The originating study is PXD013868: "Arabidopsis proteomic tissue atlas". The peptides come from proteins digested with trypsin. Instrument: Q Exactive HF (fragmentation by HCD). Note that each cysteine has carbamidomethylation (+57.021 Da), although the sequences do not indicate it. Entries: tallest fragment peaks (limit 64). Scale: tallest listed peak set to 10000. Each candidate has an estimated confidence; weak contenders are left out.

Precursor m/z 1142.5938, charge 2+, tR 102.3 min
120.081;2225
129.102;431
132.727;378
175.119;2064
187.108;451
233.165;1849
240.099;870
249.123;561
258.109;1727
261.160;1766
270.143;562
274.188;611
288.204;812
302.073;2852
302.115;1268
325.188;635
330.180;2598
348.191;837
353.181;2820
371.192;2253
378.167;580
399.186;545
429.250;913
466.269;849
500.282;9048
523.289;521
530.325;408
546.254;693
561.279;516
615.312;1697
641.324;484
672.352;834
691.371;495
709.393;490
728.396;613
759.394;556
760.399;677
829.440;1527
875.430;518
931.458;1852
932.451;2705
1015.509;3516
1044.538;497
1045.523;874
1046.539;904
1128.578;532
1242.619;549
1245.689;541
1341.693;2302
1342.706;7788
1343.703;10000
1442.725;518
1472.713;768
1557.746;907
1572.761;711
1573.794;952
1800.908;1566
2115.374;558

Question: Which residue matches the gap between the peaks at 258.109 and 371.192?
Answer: The observed gap, 113.083, agrees with the residue mass of leucine or isoleucine (L/I), 113.084.

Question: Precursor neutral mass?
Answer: By the relation M = (m/z − 1.00728) × 2, M is 2283.173 Da.

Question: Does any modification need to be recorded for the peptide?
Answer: No modification to report.

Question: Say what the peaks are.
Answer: y1 (175.119), internal SV (187.108), b2-H2O (240.099), b2 (258.109), y2 (274.188), b3-H2O (353.181), b3 (371.192), b4-H2O (466.269), y4 (500.282), b5-H2O (523.289), y5 (615.312), y12++ (672.352), b7-H2O (709.393), y6 (728.396), y7 (829.440), y9 (1015.509), y10 (1128.578), y11 (1242.619), y12 (1343.703), y13 (1442.725), y14 (1557.746), y17 (1800.908)

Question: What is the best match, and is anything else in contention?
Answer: EQLLGSVDVTNIGETLDPEVR
Certainty: 90%

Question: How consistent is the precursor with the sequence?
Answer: Computed m/z 1142.5870, giving +6.0 ppm error.

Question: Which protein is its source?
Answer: Rho GDP-dissociation inhibitor 1 (GDI1, Q9SFC6), residues 88 to 108 (shared; other genes: 1).